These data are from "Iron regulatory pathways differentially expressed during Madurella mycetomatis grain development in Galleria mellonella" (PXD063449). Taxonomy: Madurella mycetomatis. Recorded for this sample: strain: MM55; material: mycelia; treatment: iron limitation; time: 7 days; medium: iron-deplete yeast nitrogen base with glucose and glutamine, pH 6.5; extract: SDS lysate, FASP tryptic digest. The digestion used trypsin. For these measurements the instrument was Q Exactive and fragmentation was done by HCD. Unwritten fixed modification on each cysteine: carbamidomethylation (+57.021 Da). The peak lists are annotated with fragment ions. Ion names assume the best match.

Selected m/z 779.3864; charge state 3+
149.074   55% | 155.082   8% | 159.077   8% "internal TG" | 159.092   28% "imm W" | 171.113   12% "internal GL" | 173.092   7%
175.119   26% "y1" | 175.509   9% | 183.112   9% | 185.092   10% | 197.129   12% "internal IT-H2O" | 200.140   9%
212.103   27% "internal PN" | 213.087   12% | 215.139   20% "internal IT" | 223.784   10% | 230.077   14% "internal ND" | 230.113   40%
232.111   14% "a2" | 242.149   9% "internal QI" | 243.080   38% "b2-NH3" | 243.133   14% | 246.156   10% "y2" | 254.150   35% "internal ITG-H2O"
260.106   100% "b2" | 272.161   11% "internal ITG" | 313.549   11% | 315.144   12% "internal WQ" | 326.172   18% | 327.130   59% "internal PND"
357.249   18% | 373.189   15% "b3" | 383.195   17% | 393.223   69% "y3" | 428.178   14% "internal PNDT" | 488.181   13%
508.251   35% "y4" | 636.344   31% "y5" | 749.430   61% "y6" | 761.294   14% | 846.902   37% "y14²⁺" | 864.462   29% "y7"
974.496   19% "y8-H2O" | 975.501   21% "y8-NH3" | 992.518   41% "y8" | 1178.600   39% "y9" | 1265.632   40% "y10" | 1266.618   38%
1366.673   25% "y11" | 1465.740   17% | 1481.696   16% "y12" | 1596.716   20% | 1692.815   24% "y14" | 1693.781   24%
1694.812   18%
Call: MQITGLPNDTSWQDLKDFAR (secure)
PTMs: none; Calculated monoisotopic mass: 2335.1267 Da; Error: +4.6 ppm; Bonds covered: 15 of 19; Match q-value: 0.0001; Protein's organism: Madurella mycetomatis